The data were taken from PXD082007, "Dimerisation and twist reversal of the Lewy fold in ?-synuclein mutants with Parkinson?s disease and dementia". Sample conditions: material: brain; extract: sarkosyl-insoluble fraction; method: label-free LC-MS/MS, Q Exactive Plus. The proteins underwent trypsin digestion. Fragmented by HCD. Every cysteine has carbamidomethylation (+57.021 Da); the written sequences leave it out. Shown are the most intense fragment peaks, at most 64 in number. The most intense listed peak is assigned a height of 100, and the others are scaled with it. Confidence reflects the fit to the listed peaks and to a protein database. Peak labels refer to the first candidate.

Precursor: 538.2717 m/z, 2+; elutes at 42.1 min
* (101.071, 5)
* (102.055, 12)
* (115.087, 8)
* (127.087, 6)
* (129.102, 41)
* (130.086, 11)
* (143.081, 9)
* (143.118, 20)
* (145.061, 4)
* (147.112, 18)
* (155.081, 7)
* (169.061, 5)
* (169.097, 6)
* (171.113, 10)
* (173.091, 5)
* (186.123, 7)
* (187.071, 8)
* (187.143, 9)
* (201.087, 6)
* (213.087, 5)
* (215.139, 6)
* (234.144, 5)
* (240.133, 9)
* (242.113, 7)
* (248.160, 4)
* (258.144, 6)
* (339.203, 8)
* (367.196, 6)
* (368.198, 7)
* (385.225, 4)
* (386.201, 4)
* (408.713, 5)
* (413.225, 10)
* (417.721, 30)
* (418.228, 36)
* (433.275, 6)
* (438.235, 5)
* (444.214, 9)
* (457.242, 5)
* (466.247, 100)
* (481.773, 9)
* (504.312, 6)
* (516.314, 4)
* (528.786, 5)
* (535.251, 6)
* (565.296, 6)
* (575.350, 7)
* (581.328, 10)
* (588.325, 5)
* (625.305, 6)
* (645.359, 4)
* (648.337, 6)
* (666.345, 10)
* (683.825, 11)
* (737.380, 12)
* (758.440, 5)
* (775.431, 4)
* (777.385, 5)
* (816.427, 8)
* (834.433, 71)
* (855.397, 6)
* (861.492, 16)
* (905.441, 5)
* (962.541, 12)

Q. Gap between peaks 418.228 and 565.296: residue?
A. The residue matching the gap of 147.068 is phenylalanine (F), residue mass 147.068.

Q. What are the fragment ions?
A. y(1) +K (147.112), y(2) +S (234.144), y(4) +PS (418.228), y(5) +F (565.296), y(6) +T (666.345), y(7) +A (737.380), y(8) +P (834.433), y(8)++ (417.721), y(9)++ +P (466.247), b(2) +SG (145.061), b(3) +P (242.113), y(1)-H2O (129.102), y(1)-NH3 (130.086), y(6)-H2O (648.337), y(8)-H2O (816.427), y(8)-H2O++ (408.713), y(9)-H2O++ (457.242), internal GP-CO (127.087), internal GP (155.081), internal PA (169.097), internal AT (173.091), internal PPAT (367.196)

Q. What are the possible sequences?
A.
  SGPPATFPSSK (99%)